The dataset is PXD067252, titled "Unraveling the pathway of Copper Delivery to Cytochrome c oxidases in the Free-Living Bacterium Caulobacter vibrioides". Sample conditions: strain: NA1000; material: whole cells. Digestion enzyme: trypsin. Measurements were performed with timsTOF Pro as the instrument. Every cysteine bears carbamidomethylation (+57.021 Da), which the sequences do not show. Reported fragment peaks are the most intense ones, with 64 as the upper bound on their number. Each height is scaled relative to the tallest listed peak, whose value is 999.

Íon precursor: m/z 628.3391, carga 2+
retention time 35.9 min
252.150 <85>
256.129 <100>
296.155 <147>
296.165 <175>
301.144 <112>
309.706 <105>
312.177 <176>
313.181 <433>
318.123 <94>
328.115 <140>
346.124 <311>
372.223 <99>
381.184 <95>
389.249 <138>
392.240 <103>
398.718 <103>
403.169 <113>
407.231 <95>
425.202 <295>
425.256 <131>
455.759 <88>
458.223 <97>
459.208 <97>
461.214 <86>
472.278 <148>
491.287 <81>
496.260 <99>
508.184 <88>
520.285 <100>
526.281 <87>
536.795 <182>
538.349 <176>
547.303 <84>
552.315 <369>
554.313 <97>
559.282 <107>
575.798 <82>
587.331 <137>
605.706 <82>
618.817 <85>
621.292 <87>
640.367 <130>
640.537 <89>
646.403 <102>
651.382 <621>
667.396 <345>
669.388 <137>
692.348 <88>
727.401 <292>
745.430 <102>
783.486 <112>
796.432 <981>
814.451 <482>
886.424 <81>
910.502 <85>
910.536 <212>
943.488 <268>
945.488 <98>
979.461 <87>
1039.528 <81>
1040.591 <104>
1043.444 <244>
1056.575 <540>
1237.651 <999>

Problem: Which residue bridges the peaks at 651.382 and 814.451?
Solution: The residue mass of tyrosine (Y) is 163.063, which matches the gap of 163.069.

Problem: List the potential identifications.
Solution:
* QALEYVYLTR (very high, 99%)

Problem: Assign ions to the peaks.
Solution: 389.249 [y3]; 552.315 [y4]; 651.382 [y5]; 814.451 [y6]; 943.488 [y7]; 1056.575 [y8]; 372.223 [y3-NH3]; 796.432 [y6-H2O]; 398.718 [y6-H2O^2+]; 296.165 [b3-NH3]; 425.202 [b4-NH3]

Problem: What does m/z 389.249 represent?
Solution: m/z 389.249: y3, the last 3 residues (LTR), charge 1+.

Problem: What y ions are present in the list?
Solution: y3, y4, y5, y6, y7 and y8.

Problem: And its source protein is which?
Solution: Serine protease, peptidase family S9A (CCNA_03802, A0A0H3CD87), residues 705 to 714.

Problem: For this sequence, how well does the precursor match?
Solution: The computed m/z is 628.3377; the error is therefore +2.2 ppm.